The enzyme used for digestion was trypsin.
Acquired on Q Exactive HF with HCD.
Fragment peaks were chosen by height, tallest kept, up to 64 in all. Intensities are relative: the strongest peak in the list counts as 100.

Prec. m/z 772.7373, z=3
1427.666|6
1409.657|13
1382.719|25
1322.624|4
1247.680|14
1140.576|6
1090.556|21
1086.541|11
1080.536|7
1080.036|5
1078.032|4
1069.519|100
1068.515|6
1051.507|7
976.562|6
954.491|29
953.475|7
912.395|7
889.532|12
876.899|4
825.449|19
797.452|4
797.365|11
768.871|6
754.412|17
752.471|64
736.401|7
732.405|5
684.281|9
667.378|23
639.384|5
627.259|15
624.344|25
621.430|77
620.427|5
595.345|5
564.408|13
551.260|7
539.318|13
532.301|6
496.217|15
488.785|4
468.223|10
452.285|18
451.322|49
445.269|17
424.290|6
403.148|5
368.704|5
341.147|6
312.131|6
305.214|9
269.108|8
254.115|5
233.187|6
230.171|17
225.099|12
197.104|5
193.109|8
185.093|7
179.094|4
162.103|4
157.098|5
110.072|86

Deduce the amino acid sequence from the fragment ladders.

Precursor m/z = 772.7373, charge = 3+, neutral mass = 2315.190 Da.

Reading from the C-terminal end, the y series starts at water plus a proton (19.018):
y1 451.322: +432.304 = K(+304.21)
y2 564.408: +113.086 = L/I
y3 621.430: +57.022 = G
y4 752.471: +131.041 = M
y5 889.532: +137.061 = H
y6 976.562: +87.030 = S
y? 1247.680: +271.118 = a gap that fits D + R (order open)
MH+ exceeds the last y ion by 1068.52, corresponding to an unread stretch

The b series is read from the N-terminus and starts from a proton (1.007):
b1 452.285: +451.278 = F with the terminal +304.21
b2 539.318: +87.033 = S
b3 667.378: +128.060 = Q
b4 754.412: +87.034 = S
b5 825.449: +71.037 = A
b6 954.491: +129.042 = E
b7 1069.519: +115.028 = D
b? 1427.666: +358.147 = an unread stretch

These singly charged ions give only part of the sequence: [+304.2071]-FSQSAED<gap 271.118>SHMGLK[+304.2071]. Any L could be I.

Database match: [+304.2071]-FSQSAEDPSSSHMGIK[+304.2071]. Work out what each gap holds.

PSS weighs 271.117, for the gap of 271.118.
The whole peptide comes to 2315.171 Da, against 2315.190 measured.

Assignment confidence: 99%
Annotated peaks: 110.072 imm H | 157.098 int PS-CO | 185.093 int PS | 197.104 int SH-CO | 225.099 int SH | 269.108 int HM | 305.214 whole tag | 312.131 int SSH | 403.148 int SAED | 424.290 a1 | 445.269 y5++ | 451.322 y1 | 452.285 b1 | 488.785 y6++ | 496.217 int PSSSH | 532.301 y7++ | 539.318 b2 | 564.408 y2 | 621.430 y3 | 624.344 y9++ | 627.259 int PSSSHM | 639.384 a3 | 667.378 b3 | 736.401 b4-H2O | 752.471 y4 | 754.412 b4 | 797.452 a5 | 825.449 b5 | 876.899 b14++ | 889.532 y5 | 954.491 b6 | 976.562 y6 | 1051.507 b7-H2O | 1069.519 b7 | 1247.680 y9 | 1322.624 b10-H2O | 1409.657 b11-H2O | 1427.666 b11